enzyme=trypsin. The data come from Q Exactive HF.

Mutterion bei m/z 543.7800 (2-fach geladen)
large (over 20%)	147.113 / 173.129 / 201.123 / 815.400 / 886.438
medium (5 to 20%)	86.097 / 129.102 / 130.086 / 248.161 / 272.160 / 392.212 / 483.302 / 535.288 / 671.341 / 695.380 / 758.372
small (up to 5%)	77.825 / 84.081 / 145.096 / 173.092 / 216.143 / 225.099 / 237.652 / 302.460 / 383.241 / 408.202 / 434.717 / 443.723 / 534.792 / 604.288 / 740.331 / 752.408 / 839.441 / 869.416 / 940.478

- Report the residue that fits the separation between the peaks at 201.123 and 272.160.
  With a residue mass of 71.037, alanine (A) matches the gap of 71.037.

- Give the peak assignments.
  147.113 = y1, 383.241 = y3, 671.341 = y6, 758.372 = y7, 815.400 = y8, 408.202 = y8^2+, 886.438 = y9, 443.723 = y9^2+, 201.123 = b2, 272.160 = b3, 129.102 = y1-18, 130.086 = y1-17, 869.416 = y9-17, 434.717 = y9-18^2+, 173.129 = a2, 84.081 = imm. K-17, 86.097 = imm. L/I

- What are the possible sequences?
  - SLAGSSSNHVK 99%

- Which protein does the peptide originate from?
  Fructose-bisphosphate aldolase (100118253, A0A7M7Q3V4), residues 352 to 362.

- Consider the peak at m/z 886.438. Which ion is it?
  The ion at m/z 886.438 is y9, corresponding to the last 9 residues (AGSSSNHVK), charge 1+.

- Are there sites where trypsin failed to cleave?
  No, none.